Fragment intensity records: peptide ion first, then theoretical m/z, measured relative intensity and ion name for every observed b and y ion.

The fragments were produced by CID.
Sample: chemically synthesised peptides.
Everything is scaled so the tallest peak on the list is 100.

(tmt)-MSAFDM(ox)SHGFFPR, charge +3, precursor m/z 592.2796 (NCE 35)
175.1190 3 y1+
272.1717 10 y2+
361.2107 3 b1+
380.6981 32 y6++
419.2401 14 y3+
424.2141 8 y7++
448.2427 5 b2+
497.7318 36 y8++
519.2798 22 b3+
555.2453 7 y9++
566.3085 26 y4+
576.7544 22 b8++
605.2651 14 b9++
623.3300 100 y5+
628.7795 6 y10++
666.3483 17 b4+
678.7993 12 b10++
707.8141 5 y12++
752.3336 27 b11++
760.3889 27 y6+
781.3752 69 b5+
800.8599 8 b12++
847.4210 14 y7+
928.4106 9 b6+
1015.4426 13 b7+

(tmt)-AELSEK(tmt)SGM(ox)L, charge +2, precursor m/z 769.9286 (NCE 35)
430.2499 33 b2+
558.8369 33 b6++
602.3529 33 b7++
630.3660 67 b4+
704.3813 100 b9++

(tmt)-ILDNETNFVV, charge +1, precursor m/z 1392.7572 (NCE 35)
456.3383 3 b2+
571.3653 24 b3+
685.4082 5 b4+
814.4508 15 b5+
915.4985 10 b6+
1029.5414 28 b7+
1176.6099 73 b8+
1275.6782 100 b9+

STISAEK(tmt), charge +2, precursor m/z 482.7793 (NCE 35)
189.0870 4 b2+
302.1711 7 b3+
332.1974 2 y4++
376.2757 100 y1+
389.2031 76 b4+
439.2632 8 y6++
460.2402 46 b5+
505.3183 89 y2+
576.3555 49 y3+
589.2828 27 b6+
663.3875 49 y4+
776.4716 8 y5+

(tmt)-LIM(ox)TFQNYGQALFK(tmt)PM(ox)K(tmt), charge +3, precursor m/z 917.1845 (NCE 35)
376.2757 43 y1+
620.3639 57 y3+
747.4493 14 y9++
851.4898 29 b5+
886.0025 57 y11++
1065.5947 100 b14++

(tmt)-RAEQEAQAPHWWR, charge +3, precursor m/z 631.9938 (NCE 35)
293.6791 13 b3++
342.6719 13 y4++
357.7084 7 b4++
361.1983 7 y2+
391.1983 13 y5++
422.2297 40 b5++
457.3084 20 b2+
521.7776 100 b7++
526.2646 7 y8++
547.2776 27 y3+
557.2961 60 b8++
586.3510 7 b3+
605.8225 13 b9++
674.3520 40 b10++
684.3365 13 y4+
767.3917 13 b11++
781.3893 80 y5+
843.4522 13 b5+
852.4264 27 y6+
860.4313 20 b12++
914.4893 7 b6+
980.4849 7 y7+
1042.5479 7 b7+
1051.5221 7 y8+
1113.5850 13 b8+

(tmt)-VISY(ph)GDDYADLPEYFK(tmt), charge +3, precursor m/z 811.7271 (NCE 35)
329.2386 3 b1+
343.7074 11 y3++
376.2757 42 y1+
408.2287 1 y4++
442.3227 7 b2+
456.7551 88 y5++
513.2971 21 y6++
523.3442 38 y2+
529.3547 5 b3+
570.8105 2 y7++
606.3291 3 y8++
686.4075 29 y3+
687.8608 14 y9++
745.3743 18 y10++
772.3844 19 b4+
802.8877 24 y11++
815.4501 2 y4+
829.4058 2 b5+
831.3984 2 y12++
912.5028 100 y5+
944.4328 3 b6+
952.9133 2 y13++
996.4293 2 y14++
1025.5869 4 y6+
1059.4597 13 b7+
1140.6139 8 y7+
1222.5231 4 b8+
1293.5602 4 b9+
1374.7142 2 y9+
1408.5872 20 b10+
1521.6711 37 b11+

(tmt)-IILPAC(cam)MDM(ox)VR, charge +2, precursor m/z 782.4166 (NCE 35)
343.2543 50 b1+
421.2228 12 y3+
456.3383 62 b2+
569.4224 100 b3+
737.5123 12 b5+
995.4107 75 y8+
1108.4948 25 y9+
1143.6104 38 b8+
1221.5789 38 y10+

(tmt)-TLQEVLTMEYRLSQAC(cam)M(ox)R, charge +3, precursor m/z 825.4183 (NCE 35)
701.4031 100 b4+
797.4290 100 b11++
800.4716 100 b5+
1274.6864 100 b9+

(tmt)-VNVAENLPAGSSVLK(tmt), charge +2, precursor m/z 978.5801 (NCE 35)
329.2386 9 b1+
376.2757 23 y1+
443.2816 22 b2+
489.3598 20 y2+
542.3500 26 b3+
588.4282 7 y3+
613.3871 27 b4+
675.4603 12 y4+
742.4297 37 b5+
762.4922 8 y5+
819.5137 24 y6+
856.4726 71 b6+
890.5508 6 y7+
969.5566 100 b7+
987.6036 98 y8+
1066.6094 3 b8+
1100.6876 20 y9+
1137.6465 8 b9+
1194.6680 4 b10+
1214.7306 25 y10+
1281.7001 7 b11+
1343.7732 17 y11+
1368.7321 5 b12+
1414.8103 25 y12+
1467.8004 12 b13+
1513.8788 4 y13+
1580.8845 15 b14+
1627.9216 16 y14+

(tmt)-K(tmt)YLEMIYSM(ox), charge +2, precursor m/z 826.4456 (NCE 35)
253.0853 3 y2+
416.1486 8 y3+
496.8127 21 b4++
562.3329 51 b5++
587.4281 5 b1+
618.8749 100 b6++
660.2731 3 y5+
700.4066 74 b7++
743.9226 59 b8++
750.4915 5 b2+
863.5755 5 b3+
992.6181 10 b4+
1123.6586 13 b5+
1236.7427 28 b6+
1399.8059 13 b7+

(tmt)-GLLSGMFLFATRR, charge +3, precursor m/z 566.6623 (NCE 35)
175.1190 17 y1+
216.6375 2 y3++
252.1561 2 y4++
287.1917 5 b1+
325.6903 11 y5++
331.2201 3 y2+
382.2323 8 y6++
400.2757 14 b2+
432.2677 20 y3+
455.7665 8 y7++
503.3049 17 y4+
513.3598 15 b3+
521.2867 3 y8++
549.7975 34 y9++
593.3135 3 y10++
600.3918 8 b4+
650.3733 37 y5+
657.4133 49 b5+
706.3976 15 y12++
762.4339 100 b12++
763.4573 45 y6+
788.4538 68 b6+
910.5258 3 y7+
935.5222 42 b7+
1048.6062 12 b8+
1195.6747 2 b9+
1266.7118 2 b10+
1367.7595 2 b11+

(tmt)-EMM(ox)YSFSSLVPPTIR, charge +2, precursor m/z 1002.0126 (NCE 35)
359.2128 8 b1+
583.3562 100 y5+
682.4246 17 y6+
882.5407 8 y8+
1116.6411 8 y10+
1203.6732 17 y11+
1321.6006 8 b9+
1366.7366 8 y12+
1420.6689 50 b10+